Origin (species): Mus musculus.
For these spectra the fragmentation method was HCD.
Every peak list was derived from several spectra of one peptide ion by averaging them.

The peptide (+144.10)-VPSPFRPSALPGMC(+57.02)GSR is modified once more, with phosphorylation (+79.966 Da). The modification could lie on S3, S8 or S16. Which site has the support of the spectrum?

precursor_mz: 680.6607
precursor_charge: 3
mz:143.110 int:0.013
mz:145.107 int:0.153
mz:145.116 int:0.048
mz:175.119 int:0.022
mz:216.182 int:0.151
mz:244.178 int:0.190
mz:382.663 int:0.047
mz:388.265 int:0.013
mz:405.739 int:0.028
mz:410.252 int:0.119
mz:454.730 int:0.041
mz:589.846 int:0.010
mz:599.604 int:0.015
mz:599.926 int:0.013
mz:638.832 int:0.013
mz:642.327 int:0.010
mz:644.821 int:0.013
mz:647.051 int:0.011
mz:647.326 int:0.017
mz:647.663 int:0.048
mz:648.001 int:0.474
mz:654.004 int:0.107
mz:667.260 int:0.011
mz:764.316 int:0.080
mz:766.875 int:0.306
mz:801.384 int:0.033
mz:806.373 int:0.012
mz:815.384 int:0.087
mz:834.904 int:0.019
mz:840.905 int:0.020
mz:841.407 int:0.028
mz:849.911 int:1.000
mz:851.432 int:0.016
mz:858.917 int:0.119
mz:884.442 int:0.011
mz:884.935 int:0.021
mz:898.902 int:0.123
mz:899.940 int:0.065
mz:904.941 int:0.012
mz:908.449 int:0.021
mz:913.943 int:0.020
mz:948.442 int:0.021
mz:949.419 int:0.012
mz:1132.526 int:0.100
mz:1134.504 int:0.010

b6++ at 454.730, y14++ at 766.875 and y11 at 1132.526 can be matched with the modification on S3, but not with it on S8. The signal assigned to y7 at 764.316, y14++ at 766.875 and y11 at 1132.526 is compatible with S3 and not with S16. The residue carrying it is S3: (+144.10)-VPS(+79.97)PFRPSALPGMC(+57.02)GSR.

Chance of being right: 0.99
Peak annotations: y16-H3PO4++ 849.911; parent-H3PO4+++ 648.001; y14++ 766.875; b1 244.178; cleaved tag 145.107; a1 216.182; y16++ 898.902; b3-H3PO4 410.252; y11 1132.526; y7 764.316; y7++ 382.663; b6++ 454.730; y15-H3PO4++ 801.384; b6-H3PO4++ 405.739; y1 175.119; b16-H3PO4++ 13C 884.935; b6 908.449; y9 948.442; y16+++ 599.604; b10++ 638.832; y12++ 644.821; b16-H3PO4++ 884.442; y6 667.260; b10-H3PO4++ 589.846